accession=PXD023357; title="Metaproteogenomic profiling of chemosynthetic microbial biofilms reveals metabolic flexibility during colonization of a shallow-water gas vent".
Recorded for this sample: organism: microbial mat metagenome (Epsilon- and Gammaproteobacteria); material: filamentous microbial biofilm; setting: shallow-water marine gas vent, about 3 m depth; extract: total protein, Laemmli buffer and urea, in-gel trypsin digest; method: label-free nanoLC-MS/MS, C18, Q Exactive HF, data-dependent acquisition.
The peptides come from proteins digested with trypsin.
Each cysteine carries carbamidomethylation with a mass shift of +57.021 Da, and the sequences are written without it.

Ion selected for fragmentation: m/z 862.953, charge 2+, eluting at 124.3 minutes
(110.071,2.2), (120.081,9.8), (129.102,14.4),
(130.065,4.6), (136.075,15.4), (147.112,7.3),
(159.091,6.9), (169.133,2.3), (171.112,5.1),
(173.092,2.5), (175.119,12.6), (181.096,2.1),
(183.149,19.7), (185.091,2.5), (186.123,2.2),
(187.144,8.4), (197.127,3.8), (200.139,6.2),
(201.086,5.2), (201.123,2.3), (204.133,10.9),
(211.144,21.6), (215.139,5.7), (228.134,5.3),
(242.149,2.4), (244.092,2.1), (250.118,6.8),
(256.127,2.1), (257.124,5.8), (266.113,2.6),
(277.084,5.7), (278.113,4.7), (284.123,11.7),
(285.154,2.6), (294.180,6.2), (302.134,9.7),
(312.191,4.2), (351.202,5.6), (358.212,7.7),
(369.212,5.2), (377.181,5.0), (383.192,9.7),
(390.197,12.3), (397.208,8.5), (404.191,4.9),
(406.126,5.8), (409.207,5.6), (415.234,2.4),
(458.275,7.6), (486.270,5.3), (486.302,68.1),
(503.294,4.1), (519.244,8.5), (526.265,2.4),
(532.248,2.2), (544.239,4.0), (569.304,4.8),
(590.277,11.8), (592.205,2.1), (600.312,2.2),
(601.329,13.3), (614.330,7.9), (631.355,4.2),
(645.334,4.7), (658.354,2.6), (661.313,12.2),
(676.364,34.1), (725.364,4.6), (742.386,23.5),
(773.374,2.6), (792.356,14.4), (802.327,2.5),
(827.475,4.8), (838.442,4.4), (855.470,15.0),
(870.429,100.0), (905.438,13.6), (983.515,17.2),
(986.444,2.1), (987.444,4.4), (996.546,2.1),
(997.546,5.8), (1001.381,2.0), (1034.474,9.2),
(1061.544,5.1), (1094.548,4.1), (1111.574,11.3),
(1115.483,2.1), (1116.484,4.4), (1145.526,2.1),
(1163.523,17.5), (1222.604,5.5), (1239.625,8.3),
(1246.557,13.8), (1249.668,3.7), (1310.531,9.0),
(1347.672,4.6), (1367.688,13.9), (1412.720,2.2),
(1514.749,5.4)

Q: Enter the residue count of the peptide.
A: Length: 16 residues.

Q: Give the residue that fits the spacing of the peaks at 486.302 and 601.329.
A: Taking the difference yields 115.027, in agreement with aspartate (D), residue mass 115.027.

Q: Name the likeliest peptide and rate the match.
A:
  PLFGAQQIPGDDPTLR, confident, 99%

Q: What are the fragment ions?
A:
Imm-F: 120.081
y1: 175.119
a2: 183.149
TL-CO internal: 187.144
TL-H2O internal: 197.127
b2: 211.144
TL internal: 215.139
QI internal: 242.149
QQ internal: 257.124
PTL-H2O internal: 294.180
PTL internal: 312.191
b3: 358.212
IPGD internal: 383.192
FGAQ internal: 404.191
b4: 415.234
a5: 458.275
b5: 486.270
y4: 486.302
y5: 601.329
b6: 614.330
b7-NH3: 725.364
b7: 742.386
y7: 773.374
a8: 827.475
b8-NH3: 838.442
b8: 855.470
y8: 870.429
y9: 983.515
y10-NH3: 1094.548
y10: 1111.574
y11-NH3: 1222.604
y13: 1367.688
y14: 1514.749